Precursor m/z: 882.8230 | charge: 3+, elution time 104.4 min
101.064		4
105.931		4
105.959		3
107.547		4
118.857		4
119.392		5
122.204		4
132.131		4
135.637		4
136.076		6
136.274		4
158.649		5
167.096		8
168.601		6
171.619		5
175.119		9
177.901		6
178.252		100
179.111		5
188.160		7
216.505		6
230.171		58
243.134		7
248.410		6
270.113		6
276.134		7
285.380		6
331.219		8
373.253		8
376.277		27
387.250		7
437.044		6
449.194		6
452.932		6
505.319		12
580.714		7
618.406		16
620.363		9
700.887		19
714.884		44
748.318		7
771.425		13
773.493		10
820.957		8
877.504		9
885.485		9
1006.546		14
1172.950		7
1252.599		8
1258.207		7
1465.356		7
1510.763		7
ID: (tmt)-EGK(tmt)PWEGGELVEC(cam)VLEK(tmt), probability 99%
Calculated monoisotopic mass: 2645.4343 Da
Cleavages seen: 8 of 16
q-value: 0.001
Protein: Threonylcarbamoyladenosine tRNA methylthiotransferase MtaB (Dhaf_4295, B8FUN0)
Neutral mass: 2645.447 Da
Order not shown by the fragments: E1-K3, P4-E9, C13-V14
Peaks accounted for:
whole tag 230.17
a1 331.22
y1 376.28
b3++ 387.25
y2 505.32
y3 618.41
b9++ 714.88
b10++ 771.43
b3 773.49
b11++ 820.96
y5 877.50
b12++ 885.49
y6 1006.55

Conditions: Source organism: Desulfitobacterium hafniense DCB-2. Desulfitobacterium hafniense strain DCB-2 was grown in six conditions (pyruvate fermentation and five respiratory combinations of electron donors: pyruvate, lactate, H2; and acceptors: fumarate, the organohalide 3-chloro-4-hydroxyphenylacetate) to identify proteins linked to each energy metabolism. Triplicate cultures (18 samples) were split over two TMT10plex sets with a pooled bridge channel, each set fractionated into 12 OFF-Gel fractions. Recorded for this sample: strain: DCB-2; material: cells; extract: OFF-Gel peptide fraction; fraction: 01. Proteolytic enzyme: trypsin. Recorded with HCD fragmentation (instrument: Orbitrap Fusion Lumos).